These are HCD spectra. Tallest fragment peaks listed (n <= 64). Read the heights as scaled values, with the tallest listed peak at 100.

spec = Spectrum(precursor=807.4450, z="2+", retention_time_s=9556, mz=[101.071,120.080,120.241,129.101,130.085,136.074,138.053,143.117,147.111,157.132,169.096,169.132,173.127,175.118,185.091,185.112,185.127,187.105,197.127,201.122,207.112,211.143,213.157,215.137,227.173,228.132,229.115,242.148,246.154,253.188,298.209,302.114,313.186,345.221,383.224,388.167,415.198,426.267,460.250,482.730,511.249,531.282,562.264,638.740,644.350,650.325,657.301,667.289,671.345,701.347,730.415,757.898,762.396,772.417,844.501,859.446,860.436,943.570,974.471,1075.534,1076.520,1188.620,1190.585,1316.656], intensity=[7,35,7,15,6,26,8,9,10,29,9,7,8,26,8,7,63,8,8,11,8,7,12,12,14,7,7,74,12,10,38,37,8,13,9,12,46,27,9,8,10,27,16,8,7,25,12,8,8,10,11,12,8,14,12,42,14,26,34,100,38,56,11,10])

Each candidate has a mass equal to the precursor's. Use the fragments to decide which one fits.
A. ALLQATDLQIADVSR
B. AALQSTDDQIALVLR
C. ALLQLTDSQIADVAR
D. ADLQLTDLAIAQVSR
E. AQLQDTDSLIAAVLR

Option C. Matches (b and y ions) = 6 for A, 1 for B, 13 for C, 1 for D and 2 for E.

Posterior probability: 0.99
Ions assigned: 175.12: y1, 246.15: y2, 345.22: y3, 460.25: y4, 531.28: y5, 772.42: y7, 859.45: y8, 974.47: y9, 1075.53: y10, 1188.62: y11, 1316.66: y12, 185.13: b2, 298.21: b3, 426.27: b4, 650.33: y12-NH3 2+, 157.13: a2, 197.13: int(LT-H2O), 215.14: int(LT), 227.17: int(LL), 242.15: int(LQ), 313.19: int(QIA), 101.07: imm. Q